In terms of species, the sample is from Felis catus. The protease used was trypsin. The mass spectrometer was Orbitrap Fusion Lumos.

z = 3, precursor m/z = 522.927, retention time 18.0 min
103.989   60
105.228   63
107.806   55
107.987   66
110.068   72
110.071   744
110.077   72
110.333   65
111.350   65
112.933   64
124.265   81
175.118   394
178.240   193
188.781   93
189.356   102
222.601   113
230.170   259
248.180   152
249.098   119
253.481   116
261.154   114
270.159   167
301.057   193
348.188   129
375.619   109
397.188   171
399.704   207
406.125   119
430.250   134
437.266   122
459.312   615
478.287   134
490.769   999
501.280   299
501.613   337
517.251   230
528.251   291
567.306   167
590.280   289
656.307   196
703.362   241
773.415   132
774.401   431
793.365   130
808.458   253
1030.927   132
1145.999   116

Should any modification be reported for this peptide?
Yes, specifically a TMT 6/10/11-plex tag on the N-terminus, carbamidomethylation on C2 and deamidation on Q3.

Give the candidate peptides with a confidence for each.
[TMT6plex]-AC[Carbamidomethyl]Q[Deamidated]IAHQHTDR
Estimated probability: 95%

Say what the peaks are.
110.071 H immonium
774.401 b5+
175.118 y1+
528.251 y4+
590.280 b3+
230.170 cleaved tag
703.362 b4+
517.251 precursor-NH3+++
656.307 y5+
397.188 y6++
793.365 y6+

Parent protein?
Cytochrome P450 family 4 subfamily A member 11 (CYP4A11, A0ABI7ZPL5), residues 255 to 265.

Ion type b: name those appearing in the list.
b3, b4 and b5.